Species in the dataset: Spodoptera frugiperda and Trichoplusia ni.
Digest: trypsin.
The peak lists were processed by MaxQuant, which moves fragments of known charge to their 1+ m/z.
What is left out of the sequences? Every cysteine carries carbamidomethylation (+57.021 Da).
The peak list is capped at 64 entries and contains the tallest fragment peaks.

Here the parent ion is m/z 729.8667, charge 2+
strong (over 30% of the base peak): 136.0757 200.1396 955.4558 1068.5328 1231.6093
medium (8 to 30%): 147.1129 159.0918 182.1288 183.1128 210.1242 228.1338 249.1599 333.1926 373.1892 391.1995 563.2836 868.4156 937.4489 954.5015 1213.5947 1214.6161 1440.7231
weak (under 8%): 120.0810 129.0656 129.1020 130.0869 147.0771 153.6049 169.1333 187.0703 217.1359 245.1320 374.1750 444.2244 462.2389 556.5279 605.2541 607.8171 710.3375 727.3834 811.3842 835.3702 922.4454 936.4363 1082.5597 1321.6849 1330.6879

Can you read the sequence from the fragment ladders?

The precursor ion at m/z 729.8667 carries charge 2+, so its neutral mass is 1457.719 Da.

y series read C-terminus first; origin at water plus a proton (19.018):
y1 147.1129: +128.0951 = K
y2 333.1926: +186.0797 = W
y3 462.2389: +129.0463 = E
y4 563.2836: +101.0447 = T
y5 710.3375: +147.0539 = F
y6 811.3842: +101.0467 = T
y7 868.4156: +57.0314 = G
y8 955.4558: +87.0402 = S
y9 1068.5328: +113.0770 = L/I
y10 1231.6093: +163.0765 = Y
y11 1330.6879: +99.0786 = V
MH+ minus the last y ion: 128.04 = Q

The b ladder begins at 1.007 (a proton) and is read from the N-terminus:
b2 228.1338: +227.1265 = a gap that may be A + R, or L/I + N, or Q + V (this step gives no order)
b3 391.1995: +163.0657 = Y

Record: peptide QVYISGTFTEWK, matched; mass 1457.719 Da, calculated. Note that the steps do not separate L from I.

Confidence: near certain
Identified fragments: 120.0810 imm. F | 129.1020 y(1)-H2O | 130.0869 y(1)-NH3 | 136.0757 imm. Y | 147.1129 y(1) | 159.0918 imm. W | 200.1396 a(2) | 210.1242 b(2)-H2O | 228.1338 b(2) | 333.1926 y(2) | 373.1892 b(3)-H2O | 374.1750 b(3)-NH3 | 391.1995 b(3) | 444.2244 y(3)-H2O | 462.2389 y(3) | 563.2836 y(4) | 710.3375 y(5) | 811.3842 y(6) | 868.4156 y(7) | 937.4489 y(8)-H2O | 955.4558 y(8) | 1068.5328 y(9) | 1213.5947 y(10)-H2O | 1231.6093 y(10) | 1330.6879 y(11)